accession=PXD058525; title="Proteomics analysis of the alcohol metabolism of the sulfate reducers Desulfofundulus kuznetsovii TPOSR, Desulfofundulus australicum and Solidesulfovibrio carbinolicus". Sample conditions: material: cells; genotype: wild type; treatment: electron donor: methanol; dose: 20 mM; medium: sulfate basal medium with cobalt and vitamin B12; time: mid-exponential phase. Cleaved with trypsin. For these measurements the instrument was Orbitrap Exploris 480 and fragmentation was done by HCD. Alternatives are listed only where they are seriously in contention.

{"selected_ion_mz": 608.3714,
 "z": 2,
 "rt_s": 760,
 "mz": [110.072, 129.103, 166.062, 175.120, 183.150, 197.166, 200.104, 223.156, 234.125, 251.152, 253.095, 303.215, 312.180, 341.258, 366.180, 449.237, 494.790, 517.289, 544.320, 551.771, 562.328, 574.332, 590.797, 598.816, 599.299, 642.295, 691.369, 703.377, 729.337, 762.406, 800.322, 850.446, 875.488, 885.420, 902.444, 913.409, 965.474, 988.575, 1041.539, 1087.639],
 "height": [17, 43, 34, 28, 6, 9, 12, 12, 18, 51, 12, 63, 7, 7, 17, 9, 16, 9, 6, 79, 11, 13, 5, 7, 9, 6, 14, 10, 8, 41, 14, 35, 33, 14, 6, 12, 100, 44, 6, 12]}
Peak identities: 110.072 -> Imm-H; 175.120 -> y1+; 312.180 -> y2+; 341.258 -> b3+; 449.237 -> y3+; 494.790 -> y8++; 544.320 -> y9++; 562.328 -> y4+; 691.369 -> y5+; 762.406 -> y6+; 875.488 -> y7+; 988.575 -> y8+; 1087.639 -> y9+
Candidate sequences:
1) KVLLAEIHHR, 99%
PTMs: none; Chemical formula: C55H94N18O13; Explained intensity: 29%